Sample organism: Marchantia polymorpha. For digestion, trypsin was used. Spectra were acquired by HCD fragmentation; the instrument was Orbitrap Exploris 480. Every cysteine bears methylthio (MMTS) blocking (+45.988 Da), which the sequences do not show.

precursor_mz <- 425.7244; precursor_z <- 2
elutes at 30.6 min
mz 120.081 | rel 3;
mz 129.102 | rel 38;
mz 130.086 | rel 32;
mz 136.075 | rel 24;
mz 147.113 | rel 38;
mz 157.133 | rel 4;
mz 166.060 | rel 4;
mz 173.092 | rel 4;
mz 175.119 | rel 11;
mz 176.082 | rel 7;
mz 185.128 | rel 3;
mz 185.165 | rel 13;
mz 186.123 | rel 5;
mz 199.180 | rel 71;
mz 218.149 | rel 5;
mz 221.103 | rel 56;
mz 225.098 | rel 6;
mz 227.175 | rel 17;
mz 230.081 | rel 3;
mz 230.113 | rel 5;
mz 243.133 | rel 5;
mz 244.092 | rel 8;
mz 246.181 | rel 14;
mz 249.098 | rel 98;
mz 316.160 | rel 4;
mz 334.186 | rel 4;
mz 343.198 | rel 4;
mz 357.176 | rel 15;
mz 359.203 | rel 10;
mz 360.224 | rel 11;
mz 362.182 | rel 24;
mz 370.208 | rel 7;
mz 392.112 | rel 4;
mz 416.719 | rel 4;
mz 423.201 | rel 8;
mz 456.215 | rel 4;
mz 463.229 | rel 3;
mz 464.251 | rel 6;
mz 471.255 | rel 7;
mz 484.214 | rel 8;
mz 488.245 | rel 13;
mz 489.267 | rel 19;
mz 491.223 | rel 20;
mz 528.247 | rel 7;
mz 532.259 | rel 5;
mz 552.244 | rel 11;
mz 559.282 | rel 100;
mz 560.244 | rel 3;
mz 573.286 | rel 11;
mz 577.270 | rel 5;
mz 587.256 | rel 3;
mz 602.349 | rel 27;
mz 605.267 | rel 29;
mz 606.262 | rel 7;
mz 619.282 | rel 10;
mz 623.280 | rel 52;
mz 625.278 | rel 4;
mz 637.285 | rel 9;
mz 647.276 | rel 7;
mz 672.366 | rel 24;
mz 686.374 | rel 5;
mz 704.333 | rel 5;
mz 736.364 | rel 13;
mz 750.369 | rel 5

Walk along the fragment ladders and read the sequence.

A precursor at m/z 425.7244 with charge 2+ means a neutral mass of 849.434 Da.

y fragments, read from the C-terminus, starting with one water and one proton (19.018):
y1 147.113: +128.095 = K
y2 246.181: +99.068 = V
y3 360.224: +114.043 = N
y4 489.267: +129.043 = E
y5 602.349: +113.082 = L/I
The whole peptide (MH+) lies 248.09 above the last y ion, matching maybe M(+15.99) + T; order not shown

The b-ion series, read from the N-terminus, with a start of 1.007 (one proton):
b2 249.098: +248.091 = maybe M(+15.99) + T; order not shown
b3 362.182: +113.084 = L/I
b4 491.223: +129.041 = E
b5 605.267: +114.044 = N
b6 704.333: +99.066 = V
Gap from the last b ion to MH+ - H2O: 128.10 = K

The steps fix [gap 248.091]LENVK, where a mass stands for residues that they leave open. Mass does not tell L from I, so L stands for either.

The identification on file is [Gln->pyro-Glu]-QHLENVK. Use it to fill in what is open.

248.091: [Gln->pyro-Glu]-QH, 248.091 by calculation
Calculated mass 849.434 Da; observed 849.434 Da.

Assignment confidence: high
Interpreted peaks: 249.098 b2, 221.103 a2, 129.102 y1-18, 147.113 y1, 130.086 y1-17, 605.267 b5, 602.349 y5, 362.182 b3, 491.223 b4, 489.267 y4, 357.176 int LEN, 246.181 y2, 360.224 y3, 244.092 int EN, 471.255 y4-18, 370.208 y6^2, 577.270 a5, 704.333 b6, 243.133 int LE, 334.186 a3, 416.719 parent-18^2, 343.198 y3-17, 587.256 b5-18, 463.229 a4